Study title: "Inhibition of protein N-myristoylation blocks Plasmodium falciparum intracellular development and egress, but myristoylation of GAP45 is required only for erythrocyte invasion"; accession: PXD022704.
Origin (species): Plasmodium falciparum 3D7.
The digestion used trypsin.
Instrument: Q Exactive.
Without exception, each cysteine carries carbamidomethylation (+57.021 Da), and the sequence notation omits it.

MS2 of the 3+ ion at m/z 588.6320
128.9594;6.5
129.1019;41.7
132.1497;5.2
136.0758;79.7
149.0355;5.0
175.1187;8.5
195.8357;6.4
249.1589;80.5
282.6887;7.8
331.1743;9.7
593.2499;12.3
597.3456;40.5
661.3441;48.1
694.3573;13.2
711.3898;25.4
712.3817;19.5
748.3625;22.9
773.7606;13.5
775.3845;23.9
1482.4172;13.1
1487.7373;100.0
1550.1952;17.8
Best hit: YIKDNNLQNPNM[Oxidation]KR (probable, 90%)
Modified residues: oxidation on M12; Formula: C74H122N24O24S; Monoisotopic mass: 1762.8785 Da; Precursor error: -2.4 ppm; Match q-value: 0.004; Neutral mass: 1762.874 Da; Order not shown by the fragments: Y1-I2, K3-N6, L7-Q8, P10-K13
Identified fragments:
imm. Y	136.0758
y1	175.1187
a2	249.1589
y5^2	331.1743
y5-CH4SO	597.3456
y5	661.3441
y6-CH4SO	711.3898
b6	748.3625
y6	775.3845
y12	1487.7373